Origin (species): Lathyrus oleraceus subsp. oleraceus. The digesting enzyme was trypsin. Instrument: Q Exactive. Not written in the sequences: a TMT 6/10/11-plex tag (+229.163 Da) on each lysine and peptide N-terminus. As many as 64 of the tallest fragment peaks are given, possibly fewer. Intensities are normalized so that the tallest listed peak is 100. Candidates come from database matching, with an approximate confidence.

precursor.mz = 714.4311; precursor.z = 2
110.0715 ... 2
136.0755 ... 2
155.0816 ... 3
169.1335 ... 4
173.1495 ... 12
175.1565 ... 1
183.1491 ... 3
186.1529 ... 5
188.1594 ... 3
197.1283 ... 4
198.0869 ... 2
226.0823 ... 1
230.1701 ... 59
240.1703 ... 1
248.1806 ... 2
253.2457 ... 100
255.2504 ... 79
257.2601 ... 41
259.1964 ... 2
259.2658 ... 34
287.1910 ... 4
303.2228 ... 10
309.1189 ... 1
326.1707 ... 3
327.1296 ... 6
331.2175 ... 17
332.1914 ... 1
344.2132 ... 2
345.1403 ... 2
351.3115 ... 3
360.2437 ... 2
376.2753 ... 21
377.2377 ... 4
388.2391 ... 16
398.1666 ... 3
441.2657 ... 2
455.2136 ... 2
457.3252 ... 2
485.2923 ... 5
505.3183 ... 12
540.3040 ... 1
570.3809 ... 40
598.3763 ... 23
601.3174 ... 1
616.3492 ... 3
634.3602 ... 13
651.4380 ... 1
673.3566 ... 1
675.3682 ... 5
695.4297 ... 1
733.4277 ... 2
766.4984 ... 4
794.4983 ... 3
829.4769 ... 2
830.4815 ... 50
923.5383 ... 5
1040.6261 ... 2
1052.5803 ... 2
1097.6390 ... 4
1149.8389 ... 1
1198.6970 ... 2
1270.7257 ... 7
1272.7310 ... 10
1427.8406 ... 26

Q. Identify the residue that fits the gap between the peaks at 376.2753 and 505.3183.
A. With a residue mass of 129.0426, glutamate (E) matches the gap of 129.0430.

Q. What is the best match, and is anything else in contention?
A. TGPIPVEEK
Est. probability: 99%
Alternative assignments: none

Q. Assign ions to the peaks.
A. 230.1701 intact tag | 303.2228 a1+ | 326.1707 internal PVE | 331.2175 b1+ | 360.2437 a2+ | 376.2753 y1+ | 388.2391 b2+ | 455.2136 internal PVEE | 485.2923 b3+ | 505.3183 y2+ | 570.3809 a4+ | 598.3763 b4+ | 616.3492 y3-H2O+ | 634.3602 y3+ | 695.4297 b5+ | 733.4277 y4+ | 766.4984 a6+ | 794.4983 b6+ | 830.4815 y5+ | 923.5383 b7+ | 1040.6261 y7+ | 1052.5803 b8+ | 1097.6390 y8+ | 1427.8406 parent+

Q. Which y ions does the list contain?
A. y1, y2, y3, y4, y5, y7 and y8.